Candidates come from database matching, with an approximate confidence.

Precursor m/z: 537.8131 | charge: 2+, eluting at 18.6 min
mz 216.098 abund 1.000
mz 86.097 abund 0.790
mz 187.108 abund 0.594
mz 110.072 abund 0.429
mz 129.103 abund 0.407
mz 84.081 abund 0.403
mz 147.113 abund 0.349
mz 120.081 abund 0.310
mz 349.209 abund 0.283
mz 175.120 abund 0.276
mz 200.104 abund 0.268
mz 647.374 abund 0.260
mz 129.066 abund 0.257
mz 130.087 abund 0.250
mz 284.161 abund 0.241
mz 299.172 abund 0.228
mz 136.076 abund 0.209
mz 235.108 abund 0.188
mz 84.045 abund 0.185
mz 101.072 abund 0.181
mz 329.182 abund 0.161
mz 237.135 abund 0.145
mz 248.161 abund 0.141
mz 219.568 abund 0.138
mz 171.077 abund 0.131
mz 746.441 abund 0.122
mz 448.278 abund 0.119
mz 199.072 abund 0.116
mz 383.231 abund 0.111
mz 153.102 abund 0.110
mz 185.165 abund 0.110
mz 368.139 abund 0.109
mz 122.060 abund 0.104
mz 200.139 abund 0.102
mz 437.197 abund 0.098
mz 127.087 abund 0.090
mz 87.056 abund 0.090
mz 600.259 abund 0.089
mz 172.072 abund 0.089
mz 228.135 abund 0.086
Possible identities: {"TNLVAQVTTK": 0.99}
Theoretical neutral mass: 1073.6081 Da | Error: +3.3 ppm | Bond coverage: 7 of 9 | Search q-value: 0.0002
Fragment matches: 84.045 Q-NH3 immonium, 84.081 K-NH3 immonium, 86.097 L/I immonium, 87.056 N immonium, 101.072 Q immonium, 129.103 y1-H2O+, 130.087 y1-NH3+, 147.113 y1+, 199.072 b2-NH3+, 216.098 b2+, 248.161 y2+, 299.172 VAQ internal, 329.182 b3+, 349.209 y3+, 448.278 y4+, 647.374 y6+, 746.441 y7+

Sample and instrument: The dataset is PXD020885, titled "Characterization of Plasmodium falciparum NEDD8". This one is from Saccharomyces cerevisiae. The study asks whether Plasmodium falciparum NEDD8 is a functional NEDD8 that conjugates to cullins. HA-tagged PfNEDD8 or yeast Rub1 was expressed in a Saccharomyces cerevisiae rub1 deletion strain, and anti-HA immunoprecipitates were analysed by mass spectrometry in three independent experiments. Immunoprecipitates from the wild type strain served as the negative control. The digestion used trypsin. Spectra from Q Exactive HF, fragmentation method HCD.